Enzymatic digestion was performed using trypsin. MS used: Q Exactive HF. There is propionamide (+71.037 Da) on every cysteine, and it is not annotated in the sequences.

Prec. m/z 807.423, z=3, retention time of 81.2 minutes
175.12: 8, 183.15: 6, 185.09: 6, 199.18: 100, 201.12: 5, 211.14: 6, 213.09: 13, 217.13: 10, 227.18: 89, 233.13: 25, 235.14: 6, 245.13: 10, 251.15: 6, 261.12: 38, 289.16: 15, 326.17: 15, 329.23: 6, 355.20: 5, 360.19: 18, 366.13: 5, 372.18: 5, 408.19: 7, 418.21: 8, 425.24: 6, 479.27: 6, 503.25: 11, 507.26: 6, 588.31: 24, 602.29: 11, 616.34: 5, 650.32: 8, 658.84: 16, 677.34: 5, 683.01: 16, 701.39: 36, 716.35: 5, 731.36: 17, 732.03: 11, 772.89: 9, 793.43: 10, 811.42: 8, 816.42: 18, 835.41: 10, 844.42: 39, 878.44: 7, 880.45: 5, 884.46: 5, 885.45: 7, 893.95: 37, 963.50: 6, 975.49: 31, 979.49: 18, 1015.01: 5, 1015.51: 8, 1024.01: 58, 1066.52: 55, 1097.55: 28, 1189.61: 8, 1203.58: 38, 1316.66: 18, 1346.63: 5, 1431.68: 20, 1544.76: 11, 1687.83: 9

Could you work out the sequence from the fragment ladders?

The precursor at m/z 807.423, charge 3+, has a neutral mass of 2419.247 Da.

The y series goes from the C-terminus, and its starting value is water plus a proton (19.018):
y1 175.12: +156.10 = R
y2 289.16: +114.04 = N
y3 418.21: +129.05 = E
y5 588.31: +170.10 = possibly A + V, or G + L/I (order not shown)
y6 701.39: +113.08 = L/I
y7 816.42: +115.03 = D
y8 979.49: +163.07 = Y
y9 1066.52: +87.03 = S
y10 1203.58: +137.06 = H
y11 1316.66: +113.08 = L/I
y12 1431.68: +115.02 = D
y13 1544.76: +113.08 = L/I
y14 1687.83: +143.07 = E(+14.02)
Difference between MH+ and the last y ion: 732.42 = a gap, not read here

Reading, N- to C-terminus: (732.42 Da)E(+14.02)LDLHSYDL(170.10 Da)ENR (unresolved stretches are given as masses). Any L could be I.

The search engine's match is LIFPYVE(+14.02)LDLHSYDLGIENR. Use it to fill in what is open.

732.42 Da is LIFPYV, whose residues add up to 732.421.
170.10 Da is GI, whose residues add up to 170.106.
Total: 2419.242 Da calculated, 2419.247 Da from the precursor.

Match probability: 90%
Assignments:
y1	175.12
a2	199.18
int. FP-CO	217.13
b2	227.18
int. PY-CO	233.13
int. FP	245.13
int. LH	251.15
int. PY	261.12
y2	289.16
int. PYV	360.19
int. SYD	366.13
int. E(+14.02)LD	372.18
int. FPY	408.19
y3	418.21
int. LDLH	479.27
int. PYVE(+14.02)	503.25
int. FPYV	507.26
y5	588.31
y10 2+	602.29
y11-NH3 2+	650.32
y11 2+	658.84
y17 3+	683.01
y6	701.39
y12 2+	716.35
int. PYVE(+14.02)LD	731.36
y18 3+	732.03
y13 2+	772.89
y7	816.42
y14-H2O 2+	835.41
y14 2+	844.42
y15-NH3 2+	885.45
y15 2+	893.95
y16 2+	975.49
y8	979.49
y17-H2O 2+	1015.01
y17-NH3 2+	1015.51
y17 2+	1024.01
y9	1066.52
y18 2+	1097.55
y10	1203.58
y11	1316.66
y12	1431.68
y13	1544.76
y14	1687.83